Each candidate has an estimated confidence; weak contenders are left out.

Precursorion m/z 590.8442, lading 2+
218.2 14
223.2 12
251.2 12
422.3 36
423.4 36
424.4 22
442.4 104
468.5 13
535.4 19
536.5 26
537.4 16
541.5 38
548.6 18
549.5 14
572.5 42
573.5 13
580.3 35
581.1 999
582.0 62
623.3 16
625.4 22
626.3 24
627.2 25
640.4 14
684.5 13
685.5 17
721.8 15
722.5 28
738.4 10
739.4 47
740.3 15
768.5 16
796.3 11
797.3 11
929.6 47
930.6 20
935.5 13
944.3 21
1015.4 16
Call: VNAQNIVPGIR
P(correct): 90%
PTMs: none
Elemental formula: C51H89N17O15
Theoretical neutral mass: 1179.6724 Da
Bonds covered: 1 of 10
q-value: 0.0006
Protein: Receptor ligand binding region domain-containing protein (A0A8W8KBL8)
Residues the ladder does not order: V1-V7, P8-R11
Peak assignments: 442.4 = y4 | 722.5 = b7-NH3 | 739.4 = b7 | 740.3 = b7 iso1

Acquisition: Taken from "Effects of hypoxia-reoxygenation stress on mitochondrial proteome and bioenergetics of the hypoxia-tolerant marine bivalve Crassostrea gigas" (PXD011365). This one is from Magallana gigas. Proteins were cut into peptides with trypsin. Fragment ions were generated by CID. Fragment tolerance: 0.5 m/z.